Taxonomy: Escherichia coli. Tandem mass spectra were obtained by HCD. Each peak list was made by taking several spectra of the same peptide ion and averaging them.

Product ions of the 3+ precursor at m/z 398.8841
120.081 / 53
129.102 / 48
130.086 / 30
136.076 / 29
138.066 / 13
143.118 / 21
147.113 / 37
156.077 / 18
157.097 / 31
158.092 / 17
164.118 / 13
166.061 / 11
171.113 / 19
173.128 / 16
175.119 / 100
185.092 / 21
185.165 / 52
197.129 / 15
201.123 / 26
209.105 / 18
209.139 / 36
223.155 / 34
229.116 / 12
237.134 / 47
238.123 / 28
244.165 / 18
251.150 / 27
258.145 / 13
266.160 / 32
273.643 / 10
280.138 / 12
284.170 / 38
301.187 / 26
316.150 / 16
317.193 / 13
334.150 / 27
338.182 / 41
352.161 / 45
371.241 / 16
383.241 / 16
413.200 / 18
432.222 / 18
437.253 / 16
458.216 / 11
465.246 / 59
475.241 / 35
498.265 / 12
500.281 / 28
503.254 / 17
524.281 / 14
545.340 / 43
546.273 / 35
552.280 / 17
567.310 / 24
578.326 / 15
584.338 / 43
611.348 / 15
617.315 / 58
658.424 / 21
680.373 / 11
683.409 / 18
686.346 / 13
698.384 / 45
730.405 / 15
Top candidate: HVDLLAAHYR (almost certain, 99%)
Theoretical neutral mass: 1193.6305 Da
Share of listed intensity explained: 38%
Bond coverage: 8 of 9
Order not fixed by the main ion series: H1-V2
Labelled peaks:
  175.119 y1
  465.246 b4
  617.315 y5
  237.134 b2
  352.161 b3
  338.182 y2
  209.139 a2
  546.273 y4
  475.241 y3
  136.076 Imm-Y
  238.123 y3++
  334.150 b3-H2O
  158.092 y1-NH3
  437.253 a4
  730.405 y6
  578.326 b5
  280.138 int AAH
  458.216 y3-NH3
  273.643 y4++